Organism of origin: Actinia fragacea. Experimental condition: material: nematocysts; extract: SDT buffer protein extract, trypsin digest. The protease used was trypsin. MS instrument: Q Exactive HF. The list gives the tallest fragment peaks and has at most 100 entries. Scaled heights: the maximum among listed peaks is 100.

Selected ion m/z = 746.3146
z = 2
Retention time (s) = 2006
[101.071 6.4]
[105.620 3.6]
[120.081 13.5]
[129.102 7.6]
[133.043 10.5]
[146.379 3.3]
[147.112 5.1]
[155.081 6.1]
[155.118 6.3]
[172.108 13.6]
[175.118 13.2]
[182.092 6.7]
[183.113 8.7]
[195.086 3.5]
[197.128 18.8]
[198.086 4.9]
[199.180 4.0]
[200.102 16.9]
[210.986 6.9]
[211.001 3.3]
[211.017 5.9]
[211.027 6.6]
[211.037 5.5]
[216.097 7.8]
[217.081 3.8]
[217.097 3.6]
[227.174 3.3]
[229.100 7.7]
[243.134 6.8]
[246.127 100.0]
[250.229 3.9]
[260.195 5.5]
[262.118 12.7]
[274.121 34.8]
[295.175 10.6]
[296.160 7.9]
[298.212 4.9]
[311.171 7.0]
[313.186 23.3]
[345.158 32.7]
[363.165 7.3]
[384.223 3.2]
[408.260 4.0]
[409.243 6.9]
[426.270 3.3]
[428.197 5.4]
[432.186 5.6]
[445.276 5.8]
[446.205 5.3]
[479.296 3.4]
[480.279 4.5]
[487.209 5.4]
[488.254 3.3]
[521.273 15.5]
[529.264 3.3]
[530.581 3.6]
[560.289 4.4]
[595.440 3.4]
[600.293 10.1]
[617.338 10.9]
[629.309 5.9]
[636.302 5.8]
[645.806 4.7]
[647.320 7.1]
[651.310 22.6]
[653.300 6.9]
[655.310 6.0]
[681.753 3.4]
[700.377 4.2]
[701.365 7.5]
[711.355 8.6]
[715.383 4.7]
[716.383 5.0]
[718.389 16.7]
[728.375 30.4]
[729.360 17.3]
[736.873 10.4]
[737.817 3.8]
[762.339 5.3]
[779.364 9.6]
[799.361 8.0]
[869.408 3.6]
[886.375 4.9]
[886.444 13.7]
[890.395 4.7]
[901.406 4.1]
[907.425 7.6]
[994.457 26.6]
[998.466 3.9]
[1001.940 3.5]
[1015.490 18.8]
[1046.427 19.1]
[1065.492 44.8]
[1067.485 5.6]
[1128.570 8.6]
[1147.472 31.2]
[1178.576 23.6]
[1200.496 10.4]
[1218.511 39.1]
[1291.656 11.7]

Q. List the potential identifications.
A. C[+57.0215]LATC[+57.0215]SYDC[+57.0215]TIK, 99%

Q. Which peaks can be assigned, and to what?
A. 129.102 -> y1-H2O; 133.043 -> a1; 147.112 -> y1; 246.127 -> a2; 260.195 -> y2; 274.121 -> b2; 345.158 -> b3; 428.197 -> b4-H2O; 446.205 -> b4; 521.273 -> y4; 636.302 -> y5; 799.361 -> y6; 1046.427 -> y8; 1147.472 -> y9; 1200.496 -> y10-H2O; 1218.511 -> y10
Likely co-fragmented peptide: QALLASQQPSYER, charge 2, m/z 745.88; its peaks: 175.118 -> y1; 200.102 -> b2; 313.186 -> b3; 426.270 -> b4; 651.310 -> y5; 779.364 -> y6; 907.425 -> y7; 994.457 -> y8; 1065.492 -> y9; 1178.576 -> y10; 1291.656 -> y11